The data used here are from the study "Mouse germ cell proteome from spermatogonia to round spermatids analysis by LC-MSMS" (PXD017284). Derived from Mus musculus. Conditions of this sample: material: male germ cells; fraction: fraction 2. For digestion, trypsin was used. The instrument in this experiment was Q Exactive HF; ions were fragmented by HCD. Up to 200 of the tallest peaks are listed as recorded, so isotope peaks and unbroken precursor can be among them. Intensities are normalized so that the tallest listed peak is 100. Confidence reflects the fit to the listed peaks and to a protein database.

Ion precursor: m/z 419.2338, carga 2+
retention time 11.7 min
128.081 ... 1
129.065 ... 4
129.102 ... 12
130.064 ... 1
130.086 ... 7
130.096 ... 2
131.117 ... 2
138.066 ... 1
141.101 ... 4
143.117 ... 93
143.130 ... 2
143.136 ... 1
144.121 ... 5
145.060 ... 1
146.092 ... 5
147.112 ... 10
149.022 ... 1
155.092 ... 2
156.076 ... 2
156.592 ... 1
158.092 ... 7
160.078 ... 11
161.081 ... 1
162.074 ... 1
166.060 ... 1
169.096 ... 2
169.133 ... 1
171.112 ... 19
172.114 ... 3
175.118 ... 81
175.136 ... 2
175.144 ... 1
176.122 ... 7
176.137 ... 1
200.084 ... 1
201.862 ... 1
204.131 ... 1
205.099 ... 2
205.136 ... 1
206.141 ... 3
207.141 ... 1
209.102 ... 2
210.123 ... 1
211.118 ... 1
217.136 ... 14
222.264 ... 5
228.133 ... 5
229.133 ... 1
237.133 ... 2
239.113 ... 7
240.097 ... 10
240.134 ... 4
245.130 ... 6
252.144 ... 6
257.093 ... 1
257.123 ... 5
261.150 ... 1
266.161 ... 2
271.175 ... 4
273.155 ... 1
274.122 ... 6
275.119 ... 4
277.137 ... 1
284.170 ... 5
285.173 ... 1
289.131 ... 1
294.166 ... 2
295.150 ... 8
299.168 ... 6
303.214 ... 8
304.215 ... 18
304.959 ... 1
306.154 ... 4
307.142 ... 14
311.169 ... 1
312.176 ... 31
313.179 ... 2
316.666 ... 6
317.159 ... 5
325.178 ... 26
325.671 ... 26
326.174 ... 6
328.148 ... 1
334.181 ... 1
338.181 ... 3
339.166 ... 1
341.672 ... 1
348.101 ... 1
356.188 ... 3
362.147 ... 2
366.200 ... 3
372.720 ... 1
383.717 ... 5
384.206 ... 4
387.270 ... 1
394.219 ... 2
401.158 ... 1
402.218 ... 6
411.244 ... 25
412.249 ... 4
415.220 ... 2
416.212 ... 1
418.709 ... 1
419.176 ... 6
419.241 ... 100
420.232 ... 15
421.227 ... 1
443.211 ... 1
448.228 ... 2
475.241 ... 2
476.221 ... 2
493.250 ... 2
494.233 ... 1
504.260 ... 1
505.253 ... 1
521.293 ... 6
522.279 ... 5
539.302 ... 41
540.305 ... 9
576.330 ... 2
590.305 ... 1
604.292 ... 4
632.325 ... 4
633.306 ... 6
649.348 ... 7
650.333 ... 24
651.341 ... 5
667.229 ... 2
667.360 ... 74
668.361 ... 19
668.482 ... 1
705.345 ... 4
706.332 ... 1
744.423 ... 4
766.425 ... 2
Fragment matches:
175.118  y1 +R
312.176  y2 +H
411.244  y3 +V
539.302  y4 +Q
667.360  y5 +Q
334.181  y5^2
766.425  y6 +V
383.717  y6^2
171.112  b2 +AV
299.168  b3 +Q
158.092  y1-NH3
294.166  y2-H2O
295.150  y2-NH3
394.219  y3-NH3
521.293  y4-H2O
522.279  y4-NH3
650.333  y5-NH3
325.671  y5-NH3^2
143.117  a2
271.175  a3
228.133  int VQ
237.133  int VH
257.123  int QQ
356.188  int VQQ
493.250  int QQVH
144.121  a2 13C
172.114  b2 13C
176.122  y1 13C
313.179  y2 13C
326.174  y5-NH3^2 13C
412.249  y3 13C
540.305  y4 13C
651.341  y5-NH3 13C
668.361  y5 13C
Candidates: {"AVQQVHR": "99%"}
Modified residues: none
Elemental formula: C35H60N14O10
Share of listed intensity explained: 54%
Protein: Proteasome maturation protein (Pomp, Q9CQT5)
Measured neutral mass: 836.453 Da